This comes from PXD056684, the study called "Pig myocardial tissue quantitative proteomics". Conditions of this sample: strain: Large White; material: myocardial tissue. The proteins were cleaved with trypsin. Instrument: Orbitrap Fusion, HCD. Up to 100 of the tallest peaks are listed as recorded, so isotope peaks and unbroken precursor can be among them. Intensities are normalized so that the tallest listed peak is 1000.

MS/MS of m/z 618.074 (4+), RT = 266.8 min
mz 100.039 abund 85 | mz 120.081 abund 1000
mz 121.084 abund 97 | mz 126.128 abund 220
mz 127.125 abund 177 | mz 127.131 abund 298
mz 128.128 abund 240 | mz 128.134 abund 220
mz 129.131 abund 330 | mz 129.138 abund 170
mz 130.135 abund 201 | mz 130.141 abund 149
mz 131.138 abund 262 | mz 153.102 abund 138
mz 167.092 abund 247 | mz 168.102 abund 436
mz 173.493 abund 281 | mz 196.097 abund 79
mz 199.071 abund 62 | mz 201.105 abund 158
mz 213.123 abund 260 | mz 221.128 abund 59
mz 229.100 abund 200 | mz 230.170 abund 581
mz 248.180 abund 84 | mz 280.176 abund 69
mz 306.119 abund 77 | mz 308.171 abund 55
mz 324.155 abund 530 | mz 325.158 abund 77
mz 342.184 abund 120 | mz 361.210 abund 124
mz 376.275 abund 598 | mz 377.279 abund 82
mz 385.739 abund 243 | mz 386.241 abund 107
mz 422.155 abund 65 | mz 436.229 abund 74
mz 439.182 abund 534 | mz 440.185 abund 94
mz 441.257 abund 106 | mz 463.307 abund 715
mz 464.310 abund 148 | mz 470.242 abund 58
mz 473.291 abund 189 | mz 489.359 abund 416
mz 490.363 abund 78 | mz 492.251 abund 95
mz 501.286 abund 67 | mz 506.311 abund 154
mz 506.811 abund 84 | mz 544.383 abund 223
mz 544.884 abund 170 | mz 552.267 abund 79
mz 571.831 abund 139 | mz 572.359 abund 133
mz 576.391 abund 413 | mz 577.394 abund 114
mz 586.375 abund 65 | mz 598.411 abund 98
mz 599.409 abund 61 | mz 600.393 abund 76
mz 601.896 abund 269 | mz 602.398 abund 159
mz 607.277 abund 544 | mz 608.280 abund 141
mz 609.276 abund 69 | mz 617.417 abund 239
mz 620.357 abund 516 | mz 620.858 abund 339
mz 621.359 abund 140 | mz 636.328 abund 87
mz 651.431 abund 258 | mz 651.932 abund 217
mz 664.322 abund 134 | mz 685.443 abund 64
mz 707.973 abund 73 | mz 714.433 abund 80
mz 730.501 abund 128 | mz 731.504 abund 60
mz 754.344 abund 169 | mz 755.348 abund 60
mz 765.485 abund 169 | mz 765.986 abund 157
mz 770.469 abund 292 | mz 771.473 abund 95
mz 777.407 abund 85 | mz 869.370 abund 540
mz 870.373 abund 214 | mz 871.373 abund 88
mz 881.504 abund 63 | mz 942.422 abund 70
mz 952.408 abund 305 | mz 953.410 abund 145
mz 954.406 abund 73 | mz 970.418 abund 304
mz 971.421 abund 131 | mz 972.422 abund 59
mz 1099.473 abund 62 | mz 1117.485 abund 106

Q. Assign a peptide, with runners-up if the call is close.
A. (+229.16)-MMDFDTFLPMLQH(+57.02)ISK(+229.16)
Confidence: good

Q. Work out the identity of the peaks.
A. 120.081 F immonium, 121.084 F immonium M+1, 126.128 reporter, 127.125 reporter, 127.131 reporter, 128.128 reporter, 128.134 reporter, 129.131 reporter, 129.138 reporter, 130.135 reporter, 130.141 reporter, 131.138 reporter, 201.105 int PM-CO, 229.100 int PM, 230.170 whole tag, 280.176 int H(+57.02)I-CO, 308.171 int H(+57.02)I, 342.184 int LPM, 361.210 b1, 376.275 y1, 377.279 y1 M+1, 385.739 y4++, 386.241 y4++ M+1, 436.229 int LQH(+57.02), 441.257 y5-NH3++, 463.307 y2, 464.310 y2 M+1, 470.242 int PMLQ, 492.251 b2, 506.311 y6++, 506.811 y6++ M+1, 571.831 y7++, 576.391 y3, 577.394 y3 M+1, 607.277 b3, 608.280 b3 M+1, 620.357 y8++, 620.858 y8++ M+1, 621.359 y8++ M+2, 664.322 int PMLQH(+57.02), 754.344 b4, 755.348 b4 M+1, 770.469 y4, 771.473 y4 M+1, 777.407 int PMLQH(+57.02)I, 869.370 b5, 870.373 b5 M+1, 871.373 b5 M+2, 881.504 y5-NH3, 942.422 a6, 952.408 b6-H2O, 953.410 b6-H2O M+1, 954.406 b6-H2O M+2, 970.418 b6, 971.421 b6 M+1, 972.422 b6 M+2, 1099.473 b7-H2O, 1117.485 b7

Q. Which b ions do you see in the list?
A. b1, b2, b3, b4, b5, b6 and b7.

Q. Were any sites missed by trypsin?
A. There are none.

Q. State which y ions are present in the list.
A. y1, y2, y3, y4, y6, y7 and y8.